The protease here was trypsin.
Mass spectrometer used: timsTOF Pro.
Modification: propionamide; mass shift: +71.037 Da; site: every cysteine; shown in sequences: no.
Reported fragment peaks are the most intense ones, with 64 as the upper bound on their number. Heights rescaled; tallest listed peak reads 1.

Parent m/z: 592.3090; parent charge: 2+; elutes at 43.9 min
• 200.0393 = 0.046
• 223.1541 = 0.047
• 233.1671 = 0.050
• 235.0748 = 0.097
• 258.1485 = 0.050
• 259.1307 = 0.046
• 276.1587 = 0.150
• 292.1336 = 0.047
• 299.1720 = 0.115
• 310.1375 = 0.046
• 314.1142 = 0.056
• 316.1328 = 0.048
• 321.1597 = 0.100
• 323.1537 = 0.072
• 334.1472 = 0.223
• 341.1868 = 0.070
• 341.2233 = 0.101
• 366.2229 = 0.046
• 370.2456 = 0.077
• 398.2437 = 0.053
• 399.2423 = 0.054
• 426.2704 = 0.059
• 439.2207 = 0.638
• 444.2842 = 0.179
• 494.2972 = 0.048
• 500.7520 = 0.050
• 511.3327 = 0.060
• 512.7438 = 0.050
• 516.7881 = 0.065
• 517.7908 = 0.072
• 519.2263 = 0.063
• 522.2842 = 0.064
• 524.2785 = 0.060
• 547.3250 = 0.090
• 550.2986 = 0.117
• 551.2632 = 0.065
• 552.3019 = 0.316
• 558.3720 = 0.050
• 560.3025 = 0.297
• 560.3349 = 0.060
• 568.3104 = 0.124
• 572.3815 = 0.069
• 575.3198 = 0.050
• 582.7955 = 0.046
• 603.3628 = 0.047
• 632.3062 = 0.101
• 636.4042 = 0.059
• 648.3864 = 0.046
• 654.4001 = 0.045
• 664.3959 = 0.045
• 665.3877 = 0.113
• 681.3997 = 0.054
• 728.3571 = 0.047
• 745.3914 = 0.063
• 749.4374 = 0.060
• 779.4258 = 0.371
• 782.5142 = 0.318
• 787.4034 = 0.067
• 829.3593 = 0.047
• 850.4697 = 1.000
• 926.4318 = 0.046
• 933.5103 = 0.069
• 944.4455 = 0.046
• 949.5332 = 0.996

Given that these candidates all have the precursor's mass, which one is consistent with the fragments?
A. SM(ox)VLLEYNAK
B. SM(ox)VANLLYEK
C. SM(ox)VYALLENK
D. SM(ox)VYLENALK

SM(ox)VANLLYEK, labeled B. How many b and y ions match? 5 for A, 12 for B, 4 for C and 4 for D.

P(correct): 0.99
Assignments: {"y7": 850.4697, "y8": 949.5332, "y3": 439.2207, "y6": 779.4258, "y4": 552.3019, "precursor-CH4SO 2+": 560.3025, "b3": 334.1472, "y2": 276.1587, "b6-CH4SO": 568.3104, "internal ANL": 299.1720, "y5": 665.3877, "b6": 632.3062, "b2": 235.0748, "b5": 519.2263, "b7": 745.3914, "y2-H2O": 258.1485, "b3-H2O": 316.1328, "b7-NH3": 728.3571, "y2-NH3": 259.1307}